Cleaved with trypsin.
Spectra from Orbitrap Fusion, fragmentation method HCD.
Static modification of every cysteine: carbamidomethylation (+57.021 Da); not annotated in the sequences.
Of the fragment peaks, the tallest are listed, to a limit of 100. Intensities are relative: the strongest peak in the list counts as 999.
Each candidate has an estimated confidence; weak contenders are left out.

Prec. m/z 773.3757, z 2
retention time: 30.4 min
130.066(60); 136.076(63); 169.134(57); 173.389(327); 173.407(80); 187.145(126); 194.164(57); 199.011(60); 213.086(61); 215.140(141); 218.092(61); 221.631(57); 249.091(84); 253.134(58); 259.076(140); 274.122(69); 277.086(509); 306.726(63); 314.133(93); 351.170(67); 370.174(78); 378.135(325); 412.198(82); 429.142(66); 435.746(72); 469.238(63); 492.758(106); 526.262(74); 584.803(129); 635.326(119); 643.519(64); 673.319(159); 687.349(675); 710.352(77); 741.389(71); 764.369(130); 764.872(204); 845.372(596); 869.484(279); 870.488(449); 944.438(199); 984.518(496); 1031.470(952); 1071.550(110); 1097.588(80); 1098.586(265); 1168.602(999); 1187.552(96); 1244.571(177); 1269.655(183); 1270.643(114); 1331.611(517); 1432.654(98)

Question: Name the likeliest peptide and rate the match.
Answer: ITSGGVSVGDFDYTK - secure

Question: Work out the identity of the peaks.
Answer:
| m/z | ion |
|---|---|
| 136.076 | imm(Y) |
| 187.145 | a2 |
| 215.140 | b2 |
| 673.319 | y5 |
| 764.369 | precursor-H2O++ |
| 764.872 | precursor-NH3++ |
| 845.372 | y7 |
| 944.438 | y8 |
| 1031.470 | y9 |
| 1187.552 | y11 |
| 1244.571 | y12 |
| 1331.611 | y13 |
| 1432.654 | y14 |

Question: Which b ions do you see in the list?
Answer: b2.

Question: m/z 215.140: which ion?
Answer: m/z 215.140 is identified as b2, representing the first 2 residues (IT), charge 1+.

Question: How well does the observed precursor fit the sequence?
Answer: Referenced to the computed m/z of 773.3752, the error is +0.6 ppm.